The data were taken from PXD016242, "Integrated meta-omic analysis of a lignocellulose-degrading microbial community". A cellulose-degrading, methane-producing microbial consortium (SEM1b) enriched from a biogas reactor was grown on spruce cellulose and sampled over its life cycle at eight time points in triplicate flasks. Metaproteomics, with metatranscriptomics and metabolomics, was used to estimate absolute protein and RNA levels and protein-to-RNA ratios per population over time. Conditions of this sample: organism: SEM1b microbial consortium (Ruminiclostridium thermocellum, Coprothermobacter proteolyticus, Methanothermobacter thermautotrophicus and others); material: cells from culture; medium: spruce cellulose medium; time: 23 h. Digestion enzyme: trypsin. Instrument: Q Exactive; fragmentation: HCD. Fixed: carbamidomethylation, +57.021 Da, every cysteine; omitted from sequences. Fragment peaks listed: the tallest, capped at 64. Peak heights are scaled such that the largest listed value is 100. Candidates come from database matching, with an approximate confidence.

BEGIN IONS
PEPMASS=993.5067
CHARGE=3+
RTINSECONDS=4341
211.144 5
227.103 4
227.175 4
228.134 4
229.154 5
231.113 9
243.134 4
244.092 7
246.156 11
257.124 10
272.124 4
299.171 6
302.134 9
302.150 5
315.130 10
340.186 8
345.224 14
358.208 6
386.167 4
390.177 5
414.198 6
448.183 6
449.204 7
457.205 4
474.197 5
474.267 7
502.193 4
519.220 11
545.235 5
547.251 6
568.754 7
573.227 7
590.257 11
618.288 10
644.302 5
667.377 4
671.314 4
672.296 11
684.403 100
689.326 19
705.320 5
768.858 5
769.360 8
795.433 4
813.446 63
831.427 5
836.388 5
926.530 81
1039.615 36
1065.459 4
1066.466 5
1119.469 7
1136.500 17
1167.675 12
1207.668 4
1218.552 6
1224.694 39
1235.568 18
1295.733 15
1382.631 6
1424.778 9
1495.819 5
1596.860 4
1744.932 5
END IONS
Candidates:
1. AGFNEAVFDNAVFTAEAGQLLEPIEVAR (99%)
Modifications: none
Chemical formula: C134H204N34O43
Explained intensity: 87%
Backbone bonds with an ion: 21 of 27
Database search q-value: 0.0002
From protein: PpiC-type peptidyl-prolyl cis-trans isomerase (Cthe_0351, A3DCB0)
Residues: 250-277
Species: Acetivibrio thermocellus
Measured neutral mass: 2977.498 Da
Order not shown by the fragments: A1-N4, D9-N10, P23-I24, A27-R28
Fragment ions:
internal-PI 211.144
internal-EP 227.103
internal-LL 227.175
internal-LE 243.134
internal-NE 244.092
y2 246.156
internal-AGQ 257.124
internal-AEA 272.124
internal-GQL 299.171
internal-TAE 302.134
internal-NEA 315.130
internal-LEP 340.186
y3 345.224
internal-EAGQ 386.167
b4 390.177
internal-NEAV 414.198
internal-GFNE 448.183
internal-FTAE 449.204
y4 474.267
b5-NH3 502.193
b5 519.220
b6-NH3 573.227
b6 590.257
y6-NH3 667.377
b7-H2O 671.314
b7-NH3 672.296
y6 684.403
b7 689.326
y7-H2O 795.433
y7 813.446
b8 836.388
y8 926.530
y9 1039.615
b10 1065.459
b10 M+1 1066.466
b11-NH3 1119.469
b11 1136.500
y10 1167.675
y11-NH3 1207.668
b12-NH3 1218.552
y11 1224.694
b12 1235.568
y12 1295.733
b13 1382.631
y13 1424.778
y14 1495.819
y15 1596.860